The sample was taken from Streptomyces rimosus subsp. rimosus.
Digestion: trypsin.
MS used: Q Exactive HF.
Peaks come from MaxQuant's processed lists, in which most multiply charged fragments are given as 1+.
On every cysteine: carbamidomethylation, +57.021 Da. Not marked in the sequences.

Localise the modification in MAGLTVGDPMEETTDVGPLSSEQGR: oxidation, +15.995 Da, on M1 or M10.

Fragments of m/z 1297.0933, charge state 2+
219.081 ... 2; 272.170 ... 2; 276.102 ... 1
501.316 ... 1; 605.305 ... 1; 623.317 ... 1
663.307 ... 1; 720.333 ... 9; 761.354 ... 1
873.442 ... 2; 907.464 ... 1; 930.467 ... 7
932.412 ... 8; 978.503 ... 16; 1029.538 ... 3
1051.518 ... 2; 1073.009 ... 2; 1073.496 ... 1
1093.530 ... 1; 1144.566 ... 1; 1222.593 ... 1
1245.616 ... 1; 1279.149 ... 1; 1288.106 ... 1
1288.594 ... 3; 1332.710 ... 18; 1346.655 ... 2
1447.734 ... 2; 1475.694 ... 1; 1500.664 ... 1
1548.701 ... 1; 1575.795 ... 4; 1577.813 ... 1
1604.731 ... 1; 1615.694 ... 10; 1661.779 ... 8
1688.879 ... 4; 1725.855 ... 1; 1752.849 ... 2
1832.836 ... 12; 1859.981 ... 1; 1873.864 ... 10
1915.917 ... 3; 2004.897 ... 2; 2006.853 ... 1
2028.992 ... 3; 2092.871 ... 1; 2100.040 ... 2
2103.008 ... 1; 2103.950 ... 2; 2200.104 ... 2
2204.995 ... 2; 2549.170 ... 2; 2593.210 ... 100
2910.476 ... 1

For y17 at 1832.836, y19 at 2004.897 and y20 at 2103.950, M1 gives a match and placement on M10 gives none. The modification is located at M1, i.e. M[Oxidation]AGLTVGDPMEETTDVGPLSSEQGR.

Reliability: 0.99
Ions assigned:
ion	m/z
y6	663.31
y8	873.44
y9	930.47
y10	1029.54
y11	1144.57
y12	1245.62
y12++	623.32
y13	1346.66
y14	1475.69
y15	1604.73
y17	1832.84
y19	2004.90
y20	2103.95
y21	2205.00
b2	219.08
b3	276.10
b8	761.35
b15-CH4SO	1500.66
p-H2O++	1288.11
p-NH3++	1288.59